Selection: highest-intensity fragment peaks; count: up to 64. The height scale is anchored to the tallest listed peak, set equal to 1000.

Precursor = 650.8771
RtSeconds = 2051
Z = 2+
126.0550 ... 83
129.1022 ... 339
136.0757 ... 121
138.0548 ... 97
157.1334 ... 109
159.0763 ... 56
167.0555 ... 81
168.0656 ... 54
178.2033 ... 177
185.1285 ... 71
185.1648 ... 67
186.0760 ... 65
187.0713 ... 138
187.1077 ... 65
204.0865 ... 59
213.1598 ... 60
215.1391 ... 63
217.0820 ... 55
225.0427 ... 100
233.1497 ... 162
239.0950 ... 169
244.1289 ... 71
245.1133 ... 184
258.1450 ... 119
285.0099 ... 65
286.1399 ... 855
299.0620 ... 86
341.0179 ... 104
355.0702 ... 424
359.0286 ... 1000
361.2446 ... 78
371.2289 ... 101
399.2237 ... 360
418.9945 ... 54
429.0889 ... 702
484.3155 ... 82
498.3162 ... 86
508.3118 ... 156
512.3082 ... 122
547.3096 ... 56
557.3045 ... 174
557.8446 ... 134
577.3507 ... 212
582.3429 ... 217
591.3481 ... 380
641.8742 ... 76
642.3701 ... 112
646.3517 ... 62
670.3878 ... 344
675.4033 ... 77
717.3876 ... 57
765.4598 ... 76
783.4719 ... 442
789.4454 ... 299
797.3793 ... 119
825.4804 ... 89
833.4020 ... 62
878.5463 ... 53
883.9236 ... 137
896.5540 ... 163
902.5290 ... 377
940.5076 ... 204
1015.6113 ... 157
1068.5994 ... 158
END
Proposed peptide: ADVLLNKADKLT (confidence 0.99)
Calculated mass: 1299.7398 Da
Intensity explained: 44%
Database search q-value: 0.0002
Protein match: Uncharacterized protein (LOC112272658, A0A2K1IX92)
Residues: 108-119
Stretches of unproven order: A1-D2
Peaks accounted for:
a2 159.0763
internal VL-CO 185.1648
b2 187.0713
internal VL 213.1598
y2-H2O 215.1391
y2 233.1497
internal DK 244.1289
a3 258.1450
b3 286.1399
y3 361.2446
a4 371.2289
b4 399.2237
a5 484.3155
y9++ 508.3118
b5 512.3082
y5 547.3096
y10++ 557.8446
b11-H2O++ 582.3429
b11++ 591.3481
p-H2O++ 641.8742
p-NH3++ 642.3701
y6 675.4033
y7 789.4454
b8 825.4804
y8 902.5290
b9 940.5076
y9 1015.6113
b10 1068.5994

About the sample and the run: organism=Physcomitrium patens. Sample details: material: gametophore; extract: endogenous peptides. Take into account that no protease digestion was applied to these peptides. Fragmentation: HCD; instrument: Q Exactive HF.